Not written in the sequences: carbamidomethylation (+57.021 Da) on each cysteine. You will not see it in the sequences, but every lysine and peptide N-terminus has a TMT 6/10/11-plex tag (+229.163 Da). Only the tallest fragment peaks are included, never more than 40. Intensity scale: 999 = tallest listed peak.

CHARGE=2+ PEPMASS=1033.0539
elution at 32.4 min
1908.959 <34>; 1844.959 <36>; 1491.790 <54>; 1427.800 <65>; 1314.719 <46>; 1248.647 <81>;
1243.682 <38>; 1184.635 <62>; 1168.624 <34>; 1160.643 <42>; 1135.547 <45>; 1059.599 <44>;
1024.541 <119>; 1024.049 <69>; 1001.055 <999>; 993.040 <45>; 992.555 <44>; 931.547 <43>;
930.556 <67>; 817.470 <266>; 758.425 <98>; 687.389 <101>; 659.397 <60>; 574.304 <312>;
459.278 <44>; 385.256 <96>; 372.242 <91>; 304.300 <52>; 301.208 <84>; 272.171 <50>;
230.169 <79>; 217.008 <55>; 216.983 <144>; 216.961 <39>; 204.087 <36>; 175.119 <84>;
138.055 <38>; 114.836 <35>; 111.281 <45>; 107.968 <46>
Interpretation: AASDIAM(ox)TELPPTHPIR, probability 99%
Modified residues: oxidation on M7
Chemical formula: C87[13C]4H150N23[15N]O28S
Calculated monoisotopic mass: 2064.0877 Da
Precursor error: +2.7 ppm
Intensity explained: 80%
Cleavages seen: 12 of 16
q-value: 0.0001
Species: Rattus norvegicus
Fragment ions: 175.119 = y1+ | 230.169 = tag ion | 301.208 = b1+ | 372.242 = b2+ | 385.256 = y3+ | 459.278 = b3+ | 574.304 = b4+ | 659.397 = a5+ | 687.389 = b5+ | 758.425 = b6+ | 817.470 = y7+ | 930.556 = y8+ | 1001.055 = precursor-CH4SO++ | 1024.049 = precursor-H2O++ | 1024.541 = precursor-NH3++ | 1059.599 = y9+ | 1135.547 = b9+ | 1160.643 = y10+ | 1184.635 = b10-CH4SO+ | 1243.682 = y11-CH4SO+ | 1248.647 = b10+ | 1314.719 = y12-CH4SO+ | 1427.800 = y13-CH4SO+ | 1491.790 = y13+

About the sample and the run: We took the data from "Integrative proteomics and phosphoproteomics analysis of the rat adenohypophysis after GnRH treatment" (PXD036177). The analysed material came from Rattus norvegicus. Experimental condition: material: adenohypophysis; multiplexed conditions: negative control and GnRH (gonadorelin) treated. Digestion: trypsin. Precursors were fragmented using HCD; instrument: Q Exactive HF.